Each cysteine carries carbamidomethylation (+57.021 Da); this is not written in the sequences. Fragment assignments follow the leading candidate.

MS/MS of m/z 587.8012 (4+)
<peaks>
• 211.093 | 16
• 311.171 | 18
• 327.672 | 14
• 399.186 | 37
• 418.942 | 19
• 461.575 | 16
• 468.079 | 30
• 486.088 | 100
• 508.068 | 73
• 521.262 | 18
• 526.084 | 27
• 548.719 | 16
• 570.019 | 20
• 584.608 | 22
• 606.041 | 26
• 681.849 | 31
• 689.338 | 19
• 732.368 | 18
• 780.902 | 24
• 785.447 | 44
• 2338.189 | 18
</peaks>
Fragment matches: [(785.447, "y6"), (681.849, "y10++"), (732.368, "y11++"), (780.902, "y12++"), (689.338, "b8"), (311.171, "internal PGVG")]
Rank 1: GSPHPGVGVPTYYNHPEALK[Lactyl]R (very low, 35%)

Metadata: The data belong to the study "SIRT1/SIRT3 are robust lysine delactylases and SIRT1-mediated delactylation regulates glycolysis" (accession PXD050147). Taxonomy: Homo sapiens. Experimental condition: strain: HepG2; material: cells; health: hepatoblastoma; genotype: SIRT1 knockout; extract: lysine lactylation peptide enrichment (pan anti-Kla). The proteins had been digested by trypsin. Instrument: Q Exactive HF; fragmentation: HCD.